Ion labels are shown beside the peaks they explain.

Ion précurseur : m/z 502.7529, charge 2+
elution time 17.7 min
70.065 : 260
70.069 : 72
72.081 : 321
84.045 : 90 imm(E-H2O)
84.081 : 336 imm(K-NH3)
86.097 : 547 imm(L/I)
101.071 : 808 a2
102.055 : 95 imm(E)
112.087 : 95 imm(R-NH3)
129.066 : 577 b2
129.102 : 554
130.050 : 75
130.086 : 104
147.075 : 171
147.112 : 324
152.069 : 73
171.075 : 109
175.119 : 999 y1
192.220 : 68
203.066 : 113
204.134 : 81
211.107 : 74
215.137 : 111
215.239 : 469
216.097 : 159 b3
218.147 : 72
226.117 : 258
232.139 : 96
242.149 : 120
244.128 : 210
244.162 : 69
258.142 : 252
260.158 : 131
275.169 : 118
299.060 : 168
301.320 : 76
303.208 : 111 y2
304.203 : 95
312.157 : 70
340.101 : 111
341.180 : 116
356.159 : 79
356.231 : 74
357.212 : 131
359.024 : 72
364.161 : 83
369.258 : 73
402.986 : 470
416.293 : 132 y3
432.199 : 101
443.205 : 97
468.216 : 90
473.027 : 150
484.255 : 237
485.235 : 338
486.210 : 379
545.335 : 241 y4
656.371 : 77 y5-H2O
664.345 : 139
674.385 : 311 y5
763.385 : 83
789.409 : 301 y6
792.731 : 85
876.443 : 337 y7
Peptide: GASDEEIKR, 99%
Mods: none
Chemical formula: C40H69N13O17
Precursor error: -2.2 ppm
Intensity explained: 41%
Bond coverage: 7 of 8
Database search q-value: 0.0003
Source protein: DnaJ homolog subfamily B member 1 (DNAJB1, P25685)
Species: Homo sapiens

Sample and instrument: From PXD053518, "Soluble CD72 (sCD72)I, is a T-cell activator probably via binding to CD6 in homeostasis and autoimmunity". Sample species: Homo sapiens. Experimental condition: material: activated CD4+ T cells; clinical group: healthy; extract: anti-V5 immunoprecipitation, in-gel tryptic digest. The digest was prepared with trypsin. Tandem mass spectra were obtained on Q Exactive HF by means of HCD fragmentation.